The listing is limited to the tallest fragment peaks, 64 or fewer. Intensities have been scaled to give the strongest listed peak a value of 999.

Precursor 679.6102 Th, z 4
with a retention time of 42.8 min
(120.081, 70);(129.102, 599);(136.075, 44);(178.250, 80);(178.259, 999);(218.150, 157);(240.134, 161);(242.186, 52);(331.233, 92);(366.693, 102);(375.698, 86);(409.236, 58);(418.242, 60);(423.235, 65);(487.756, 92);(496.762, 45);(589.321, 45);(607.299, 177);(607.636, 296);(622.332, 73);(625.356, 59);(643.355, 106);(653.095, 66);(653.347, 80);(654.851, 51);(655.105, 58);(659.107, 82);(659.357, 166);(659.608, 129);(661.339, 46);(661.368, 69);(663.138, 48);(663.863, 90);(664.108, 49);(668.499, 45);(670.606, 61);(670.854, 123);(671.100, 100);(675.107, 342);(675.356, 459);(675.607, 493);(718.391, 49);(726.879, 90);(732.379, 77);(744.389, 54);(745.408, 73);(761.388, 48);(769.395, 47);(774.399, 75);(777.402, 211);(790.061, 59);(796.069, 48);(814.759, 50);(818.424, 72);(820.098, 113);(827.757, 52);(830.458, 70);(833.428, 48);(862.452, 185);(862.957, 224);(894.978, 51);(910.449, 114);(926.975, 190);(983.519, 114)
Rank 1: EKLNHQLEGLTFQM[Oxidation]KKNAEELKA
Assignment confidence: 0.99
Theoretical neutral mass: 2714.4062 Da; Precursor mass error: +2.0 ppm; Matched intensity: 49%; Cleavages seen: 13 of 22; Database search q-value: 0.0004; Precursor neutral mass: 2714.412 Da
Assignments:
y2: 218.150
y3: 331.233
y5: 589.321
y7: 774.399
y11++: 653.347
y12++: 726.879
y13++: 777.402
y15++: 862.452
y16++: 926.975
y17++: 983.519
y19+++: 744.389
y21+++: 820.098
b5: 622.332
b6++: 375.698
b8++: 496.762
b21+++: 833.428
y13-CH4SO++: 745.408
y15-CH4SO++: 830.458
y16-CH4SO++: 894.978
b2-H2O: 240.134
b6-H2O: 732.379
b6-H2O++: 366.693
b7-H2O++: 423.235
b8-H2O++: 487.756
b13-NH3++: 761.388
precursor-H2O++++: 675.107
precursor-NH3++++: 675.356
Imm-F: 120.081
precursor-NH3++++ isotope: 675.607
y15++ isotope: 862.957

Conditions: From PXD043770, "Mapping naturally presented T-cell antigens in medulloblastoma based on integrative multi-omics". Sample origin: Homo sapiens. Sample conditions: material: brain tumor tissue; clinical group: medulloblastoma; extract: HLA class II immunoprecipitation (Tü39 and L243). Sample preparation did not include digestion with a protease. Tandem mass spectra were obtained on Orbitrap Fusion Lumos by means of HCD fragmentation.